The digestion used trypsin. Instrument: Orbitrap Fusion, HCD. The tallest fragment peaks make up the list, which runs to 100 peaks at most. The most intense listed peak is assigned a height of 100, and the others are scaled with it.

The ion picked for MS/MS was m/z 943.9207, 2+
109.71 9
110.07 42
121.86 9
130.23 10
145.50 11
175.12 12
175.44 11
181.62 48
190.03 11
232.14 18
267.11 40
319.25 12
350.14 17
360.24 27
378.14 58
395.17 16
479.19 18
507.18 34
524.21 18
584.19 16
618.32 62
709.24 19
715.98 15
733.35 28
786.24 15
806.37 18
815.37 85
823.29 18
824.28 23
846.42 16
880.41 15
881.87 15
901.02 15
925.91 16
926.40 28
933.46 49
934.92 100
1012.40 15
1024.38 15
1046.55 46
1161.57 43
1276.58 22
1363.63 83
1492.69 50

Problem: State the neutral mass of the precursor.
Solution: 1885.827 Da [(m/z − 1.00728) × 2].

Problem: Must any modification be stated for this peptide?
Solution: The answer is no.

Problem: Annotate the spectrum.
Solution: 934.92 -> p-H2O++; 815.37 -> y14++; 1363.63 -> y12; 618.32 -> y5; 378.14 -> b3-NH3; 1492.69 -> y13; 933.46 -> y8; 1046.55 -> y9; 1161.57 -> y10; 110.07 -> imm H; 267.11 -> internal EH; 507.18 -> b4-NH3; 733.35 -> y6; 360.24 -> y3; 824.28 -> b7-NH3; 709.24 -> b6-NH3; 806.37 -> y14-H2O++; 823.29 -> b7-H2O; 232.14 -> y2; 524.21 -> b4; 395.17 -> b3; 846.42 -> y7; 1024.38 -> b9-NH3; 175.12 -> y1

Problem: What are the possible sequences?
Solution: QEHESDDLSIDEEKGR
Confidence: confident

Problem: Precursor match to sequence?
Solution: Taking 943.9218 as the calculated m/z, the error equals -1.1 ppm.

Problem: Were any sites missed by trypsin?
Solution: The missed-cleavage count is 1, with no cut after K14.